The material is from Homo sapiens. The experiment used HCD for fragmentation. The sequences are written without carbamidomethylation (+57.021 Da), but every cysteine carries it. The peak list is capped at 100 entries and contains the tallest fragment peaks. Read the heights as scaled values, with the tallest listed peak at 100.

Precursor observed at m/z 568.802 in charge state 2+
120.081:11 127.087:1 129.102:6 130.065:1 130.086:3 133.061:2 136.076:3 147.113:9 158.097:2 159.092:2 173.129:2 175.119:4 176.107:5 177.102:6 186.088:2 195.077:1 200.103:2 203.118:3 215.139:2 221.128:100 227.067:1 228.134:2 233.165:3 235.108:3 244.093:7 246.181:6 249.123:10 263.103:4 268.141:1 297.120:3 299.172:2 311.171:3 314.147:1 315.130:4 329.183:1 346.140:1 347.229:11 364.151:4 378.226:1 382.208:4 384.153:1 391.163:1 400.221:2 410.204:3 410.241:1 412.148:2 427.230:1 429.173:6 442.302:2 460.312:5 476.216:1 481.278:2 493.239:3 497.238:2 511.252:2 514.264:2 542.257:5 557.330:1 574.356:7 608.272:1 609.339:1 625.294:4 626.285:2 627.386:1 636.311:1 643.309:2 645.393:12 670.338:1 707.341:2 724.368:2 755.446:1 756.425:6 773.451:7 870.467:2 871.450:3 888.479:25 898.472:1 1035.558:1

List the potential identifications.
TFDQANLTVK [high]

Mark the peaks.
a2 = 221.128, y8 = 888.479, y6 = 645.393, y3 = 347.229, immonium F = 120.081, b2 = 249.123, y1 = 147.113, y7 = 773.451, int(DQ) = 244.093, y5 = 574.356, y2 = 246.181, y7-NH3 = 756.425, int(DQAN) = 429.173, y1-H2O = 129.102, y4 = 460.312, b3 = 364.151, int(DQA) = 315.130, int(FD) = 263.103, y1-NH3 = 130.086, int(NLT-H2O) = 311.171, int(FD-CO) = 235.108, y8-NH3 = 871.450, y4-H2O = 442.302, int(NL) = 228.134, y8-H2O = 870.467, int(ANL) = 299.172, int(ANLT) = 400.221, int(QA) = 200.103, int(AN) = 186.088, int(LT) = 215.139, b3-H2O = 346.140, y7-H2O = 755.446, int(QANL) = 427.230, int(NLT) = 329.183, y6-H2O = 627.386, y7-H2O 2+ = 378.226, int(QAN) = 314.147, int(FDQ) = 391.163, y5-NH3 = 557.330

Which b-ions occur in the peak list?
b2 and b3.

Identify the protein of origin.
Galectin-1 (LGALS1, P09382), residues 91 to 100.